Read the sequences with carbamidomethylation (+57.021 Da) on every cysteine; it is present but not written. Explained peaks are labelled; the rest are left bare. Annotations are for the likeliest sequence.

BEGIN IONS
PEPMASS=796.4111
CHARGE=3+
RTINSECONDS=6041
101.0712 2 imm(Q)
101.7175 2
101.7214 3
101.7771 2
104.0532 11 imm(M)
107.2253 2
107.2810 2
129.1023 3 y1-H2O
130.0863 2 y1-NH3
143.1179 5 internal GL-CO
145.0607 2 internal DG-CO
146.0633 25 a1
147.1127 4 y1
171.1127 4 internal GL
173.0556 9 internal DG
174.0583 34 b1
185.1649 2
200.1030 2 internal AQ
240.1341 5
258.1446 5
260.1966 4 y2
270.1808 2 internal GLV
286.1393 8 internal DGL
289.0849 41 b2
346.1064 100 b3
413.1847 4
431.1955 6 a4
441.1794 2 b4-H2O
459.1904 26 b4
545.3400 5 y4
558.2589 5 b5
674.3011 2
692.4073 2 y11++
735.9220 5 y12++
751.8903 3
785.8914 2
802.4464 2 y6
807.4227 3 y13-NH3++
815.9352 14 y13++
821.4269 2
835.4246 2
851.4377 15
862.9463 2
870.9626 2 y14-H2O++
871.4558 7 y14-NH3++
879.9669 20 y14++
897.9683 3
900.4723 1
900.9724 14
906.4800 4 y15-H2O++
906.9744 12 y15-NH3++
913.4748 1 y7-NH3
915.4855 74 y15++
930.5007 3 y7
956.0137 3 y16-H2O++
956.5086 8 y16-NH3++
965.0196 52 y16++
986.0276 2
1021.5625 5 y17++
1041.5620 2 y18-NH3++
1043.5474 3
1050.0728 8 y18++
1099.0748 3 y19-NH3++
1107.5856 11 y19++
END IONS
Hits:
1. [Acetyl]-MDGLVAQCSARLLQQEREIK [confident, 99%]
PTMs: acetylation on the N-terminus; Formula: C99H171N31O33S2; Monoisotopic mass: 2386.2097 Da; Precursor error: +0.7 ppm; Matched intensity: 88%; Bonds covered: 14 of 19; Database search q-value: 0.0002; Species: Mus musculus; Observed mass: 2386.211 Da; Order not shown by the fragments: A10-L13, Q15-E16, R17-E18

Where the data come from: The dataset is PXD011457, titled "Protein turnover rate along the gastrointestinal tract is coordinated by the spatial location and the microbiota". Origin (species): Mus musculus. Conditions of this sample: fraction: SAX fraction pH 11. Proteolytic enzyme: trypsin. Method used for fragmentation: HCD.